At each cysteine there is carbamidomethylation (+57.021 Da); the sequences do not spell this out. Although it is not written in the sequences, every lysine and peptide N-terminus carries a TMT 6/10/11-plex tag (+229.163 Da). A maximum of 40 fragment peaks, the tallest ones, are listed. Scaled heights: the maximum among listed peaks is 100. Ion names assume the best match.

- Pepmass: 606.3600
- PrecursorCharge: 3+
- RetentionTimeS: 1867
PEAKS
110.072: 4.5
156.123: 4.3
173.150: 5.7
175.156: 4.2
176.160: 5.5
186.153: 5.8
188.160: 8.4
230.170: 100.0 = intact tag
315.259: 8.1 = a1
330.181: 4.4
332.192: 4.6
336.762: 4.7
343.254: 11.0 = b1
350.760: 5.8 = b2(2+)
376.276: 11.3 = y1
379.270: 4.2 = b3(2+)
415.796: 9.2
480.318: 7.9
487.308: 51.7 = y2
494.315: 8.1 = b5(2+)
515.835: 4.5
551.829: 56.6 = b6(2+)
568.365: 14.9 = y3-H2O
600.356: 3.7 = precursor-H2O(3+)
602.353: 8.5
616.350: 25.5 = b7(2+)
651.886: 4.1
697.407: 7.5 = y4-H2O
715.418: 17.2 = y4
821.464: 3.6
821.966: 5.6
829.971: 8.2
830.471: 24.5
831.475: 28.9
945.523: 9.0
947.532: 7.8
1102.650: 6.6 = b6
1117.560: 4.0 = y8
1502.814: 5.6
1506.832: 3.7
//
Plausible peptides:
1. LKGTEDEVE[Dehydrated]K (0.90)
Formula: C72[13C]12H140N15[15N]3O25; Precursor mass error: +1.7 ppm; Matched intensity: 65%; Source protein: Tropomyosin beta chain (Tpm2, P58774); Residues the ladder does not order: T4-E5

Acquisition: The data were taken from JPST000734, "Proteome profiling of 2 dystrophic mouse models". organism=Mus musculus. Digestion of the proteins employed trypsin. Setup: Q Exactive, HCD.